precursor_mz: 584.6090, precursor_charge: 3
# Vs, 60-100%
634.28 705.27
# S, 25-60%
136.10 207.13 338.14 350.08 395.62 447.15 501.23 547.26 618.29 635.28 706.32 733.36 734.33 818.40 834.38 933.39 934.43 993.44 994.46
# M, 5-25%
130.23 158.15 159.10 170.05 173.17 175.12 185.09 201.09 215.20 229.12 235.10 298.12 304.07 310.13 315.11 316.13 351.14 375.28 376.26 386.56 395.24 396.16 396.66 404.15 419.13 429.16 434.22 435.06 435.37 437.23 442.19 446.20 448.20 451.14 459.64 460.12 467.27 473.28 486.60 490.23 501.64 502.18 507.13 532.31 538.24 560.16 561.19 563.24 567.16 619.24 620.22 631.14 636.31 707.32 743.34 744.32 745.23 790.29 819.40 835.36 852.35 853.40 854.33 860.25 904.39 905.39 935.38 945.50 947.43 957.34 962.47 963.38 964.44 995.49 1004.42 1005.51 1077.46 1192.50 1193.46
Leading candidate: HGDHLN[+0.9840]DQTVSLC[+57.0215]VR
Chance of being right: 95%
Modifications: deamidation on N6 and carbamidomethylation on C13
Precursor error: -0.3 ppm
Explained intensity: 29%
Cleavages seen: 11 of 14
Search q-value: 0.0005
Ions assigned: 175.12 [y1]; 310.13 [b3]; 338.14 [b6^2]; 395.62 [b7^2]; 419.13 [a4]; 429.16 [b4-H2O]; 434.22 [y3]; 447.15 [b4]; 448.20 [b4+i]; 459.64 [b8^2]; 547.26 [y4]; 560.16 [b5 or b10^2]; 634.28 [y5]; 635.28 [y5+i]; 733.36 [y6]; 790.29 [b7]; 834.38 [y7]; 835.36 [y7+i]; 962.47 [y8]; 1077.46 [y9]; 1192.50 [y10]

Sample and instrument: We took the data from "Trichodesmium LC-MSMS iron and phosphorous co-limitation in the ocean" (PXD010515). The sample material stems from Trichodesmium erythraeum IMS101. The sample: strain: IMS101. Digestion protease: trypsin. MS/MS acquired on Orbitrap Fusion. Fragment tolerance: 0.5 m/z.